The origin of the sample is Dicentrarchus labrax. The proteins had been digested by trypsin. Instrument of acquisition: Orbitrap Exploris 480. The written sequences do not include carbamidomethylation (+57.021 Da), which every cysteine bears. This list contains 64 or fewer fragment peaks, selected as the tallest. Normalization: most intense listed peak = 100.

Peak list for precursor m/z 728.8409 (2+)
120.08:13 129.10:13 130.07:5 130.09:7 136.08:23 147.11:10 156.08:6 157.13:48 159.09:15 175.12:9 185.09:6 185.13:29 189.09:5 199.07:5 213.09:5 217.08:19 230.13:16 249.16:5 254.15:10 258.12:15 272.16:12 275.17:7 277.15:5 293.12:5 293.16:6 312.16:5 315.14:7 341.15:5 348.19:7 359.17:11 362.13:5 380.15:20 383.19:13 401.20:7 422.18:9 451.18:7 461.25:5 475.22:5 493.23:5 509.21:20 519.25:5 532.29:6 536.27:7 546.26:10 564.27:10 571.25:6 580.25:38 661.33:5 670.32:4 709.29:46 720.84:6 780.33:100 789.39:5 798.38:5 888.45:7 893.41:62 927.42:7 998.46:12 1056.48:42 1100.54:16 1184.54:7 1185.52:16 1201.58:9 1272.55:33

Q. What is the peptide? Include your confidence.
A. ALSEYLAEASSCR (99%)

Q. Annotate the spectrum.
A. 175.12 [y1]; 422.18 [y3]; 509.21 [y4]; 580.25 [y5]; 709.29 [y6]; 780.33 [y7]; 893.41 [y8]; 1056.48 [y9]; 1185.52 [y10]; 1272.55 [y11]; 185.13 [b2]; 272.16 [b3]; 401.20 [b4]; 564.27 [b5]; 254.15 [b3-18]; 383.19 [b4-18]; 546.26 [b5-18]; 157.13 [a2]; 536.27 [a5]; 189.09 [int SE-28]; 199.07 [int SE-18]; 217.08 [int SE]; 249.16 [int YL-28]; 277.15 [int YL]; 348.19 [int YLA]; 362.13 [int SEY-18]; 380.15 [int SEY]; 136.08 [immonium Y]

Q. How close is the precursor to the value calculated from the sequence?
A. The calculated m/z comes out at 728.8405, for an error of +0.6 ppm.

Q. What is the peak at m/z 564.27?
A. m/z 564.27 is identified as b5, representing the first 5 residues (ALSEY), charge 1+.

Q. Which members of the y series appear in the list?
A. y1, y3, y4, y5, y6, y7, y8, y9, y10 and y11.